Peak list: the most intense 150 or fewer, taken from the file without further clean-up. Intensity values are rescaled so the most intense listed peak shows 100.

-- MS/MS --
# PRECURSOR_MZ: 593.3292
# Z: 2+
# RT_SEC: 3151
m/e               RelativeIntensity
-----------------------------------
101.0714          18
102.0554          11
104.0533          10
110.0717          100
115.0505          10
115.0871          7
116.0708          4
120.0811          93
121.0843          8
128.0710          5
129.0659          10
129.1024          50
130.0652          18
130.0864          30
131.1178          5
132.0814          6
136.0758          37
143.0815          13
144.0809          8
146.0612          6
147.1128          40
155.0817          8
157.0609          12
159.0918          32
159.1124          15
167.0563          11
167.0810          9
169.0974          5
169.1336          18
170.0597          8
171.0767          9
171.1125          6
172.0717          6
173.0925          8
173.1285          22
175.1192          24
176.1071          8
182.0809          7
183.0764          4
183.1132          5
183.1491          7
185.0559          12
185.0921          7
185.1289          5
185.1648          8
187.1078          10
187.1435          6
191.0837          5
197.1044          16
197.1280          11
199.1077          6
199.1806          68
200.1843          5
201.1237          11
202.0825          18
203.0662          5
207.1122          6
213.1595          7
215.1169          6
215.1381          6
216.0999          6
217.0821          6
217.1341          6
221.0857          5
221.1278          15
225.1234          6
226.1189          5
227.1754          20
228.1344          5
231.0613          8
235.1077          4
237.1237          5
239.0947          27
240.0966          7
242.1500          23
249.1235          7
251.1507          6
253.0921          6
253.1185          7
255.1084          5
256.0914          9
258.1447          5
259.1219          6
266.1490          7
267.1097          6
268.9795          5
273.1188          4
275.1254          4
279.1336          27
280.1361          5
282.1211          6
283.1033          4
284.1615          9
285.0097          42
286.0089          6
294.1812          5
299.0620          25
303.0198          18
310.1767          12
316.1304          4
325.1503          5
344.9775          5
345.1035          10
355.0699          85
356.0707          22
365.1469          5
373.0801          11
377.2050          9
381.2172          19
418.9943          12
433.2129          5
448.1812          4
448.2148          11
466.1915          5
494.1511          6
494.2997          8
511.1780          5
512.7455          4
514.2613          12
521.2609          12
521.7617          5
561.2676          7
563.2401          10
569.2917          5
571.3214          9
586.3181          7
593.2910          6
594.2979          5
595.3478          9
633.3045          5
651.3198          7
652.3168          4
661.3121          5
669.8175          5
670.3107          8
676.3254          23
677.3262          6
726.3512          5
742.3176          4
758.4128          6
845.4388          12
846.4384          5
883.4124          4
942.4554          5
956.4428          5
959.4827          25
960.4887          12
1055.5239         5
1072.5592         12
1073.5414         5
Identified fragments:
129.1024 y1-H2O
130.0864 y1-NH3
136.0758 imm Y
147.1128 y1
199.1806 a2
200.1843 a2 isotope
227.1754 b2
310.1767 y2
381.2172 y3
494.2997 y4
595.3478 y5
758.4128 y6
845.4388 y7
846.4384 y7 isotope
942.4554 y8-NH3
959.4827 y8
960.4887 y8 isotope
1055.5239 y9-NH3
1072.5592 y9
What it could be:
1. ILNSYTIAYK 0.99
PTMs: none | Matched intensity: 21% | Backbone bonds with an ion: 9 of 9 | Neutral mass: 1184.644 Da | Order taken from the database: none

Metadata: The sample is from Drosophila melanogaster. The sample was digested using trypsin. Fragmentation was carried out by HCD, with Q Exactive as the instrument.